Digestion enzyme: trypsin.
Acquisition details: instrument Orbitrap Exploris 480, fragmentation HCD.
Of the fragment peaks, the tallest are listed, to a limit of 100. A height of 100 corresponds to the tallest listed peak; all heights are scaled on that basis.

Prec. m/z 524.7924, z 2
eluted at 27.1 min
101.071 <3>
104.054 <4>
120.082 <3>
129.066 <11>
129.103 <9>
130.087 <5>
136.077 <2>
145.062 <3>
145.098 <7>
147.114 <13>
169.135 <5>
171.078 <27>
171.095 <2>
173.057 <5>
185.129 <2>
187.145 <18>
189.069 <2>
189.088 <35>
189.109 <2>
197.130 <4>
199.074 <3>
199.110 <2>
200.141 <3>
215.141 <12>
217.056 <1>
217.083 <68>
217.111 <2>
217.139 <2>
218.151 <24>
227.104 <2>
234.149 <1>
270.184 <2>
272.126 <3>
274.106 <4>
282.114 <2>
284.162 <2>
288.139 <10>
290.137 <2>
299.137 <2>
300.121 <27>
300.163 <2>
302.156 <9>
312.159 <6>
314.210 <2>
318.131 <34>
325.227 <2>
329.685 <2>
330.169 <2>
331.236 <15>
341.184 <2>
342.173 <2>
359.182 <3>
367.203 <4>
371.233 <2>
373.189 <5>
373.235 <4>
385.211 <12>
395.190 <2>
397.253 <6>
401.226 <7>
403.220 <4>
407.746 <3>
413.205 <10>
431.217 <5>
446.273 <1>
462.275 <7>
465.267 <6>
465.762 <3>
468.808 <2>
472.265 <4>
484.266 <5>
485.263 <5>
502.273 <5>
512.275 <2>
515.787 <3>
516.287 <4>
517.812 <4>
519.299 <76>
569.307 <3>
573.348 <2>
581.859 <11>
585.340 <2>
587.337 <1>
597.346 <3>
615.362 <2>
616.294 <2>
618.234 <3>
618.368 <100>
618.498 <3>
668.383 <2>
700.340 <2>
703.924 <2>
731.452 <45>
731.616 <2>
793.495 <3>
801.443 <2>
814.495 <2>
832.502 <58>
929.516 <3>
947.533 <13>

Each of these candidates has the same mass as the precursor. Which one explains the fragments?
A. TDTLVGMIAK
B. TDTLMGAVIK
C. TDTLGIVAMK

The answer is TDTLVGMIAK, option A. The b and y ions that match come to 12 for A, 8 for B and 8 for C.

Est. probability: 99%
Assignments: 104.054 (immonium M) | 129.103 (y1-H2O) | 130.087 (y1-NH3) | 147.114 (y1) | 185.129 (internal IA) | 187.145 (internal TL-CO) | 189.069 (internal GM) | 189.088 (a2) | 197.130 (internal TL-H2O) | 199.074 (b2-H2O) | 200.141 (y2-H2O) | 215.141 (internal TL) | 217.083 (b2) | 218.151 (y2) | 270.184 (internal LVG) | 288.139 (internal VGM) | 290.137 (a3) | 300.121 (b3-H2O) | 302.156 (internal GMI) | 312.159 (internal DTL-H2O) | 314.210 (y3-NH3) | 318.131 (b3) | 330.169 (internal DTL) | 331.236 (y3) | 371.233 (internal TLVG) | 401.226 (internal LVGM) | 403.220 (a4) | 407.746 (y8-H2O²⁺) | 413.205 (b4-H2O) | 431.217 (b4) | 462.275 (y4) | 465.267 (y9-H2O²⁺) | 502.273 (y5-NH3) | 512.275 (b5-H2O) | 515.787 (precursor-H2O²⁺) | 516.287 (precursor-H2O²⁺ iso1) | 519.299 (y5) | 618.368 (y6) | 700.340 (b7-H2O) | 731.452 (y7) | 814.495 (y8-H2O) | 832.502 (y8) | 929.516 (y9-H2O) | 947.533 (y9)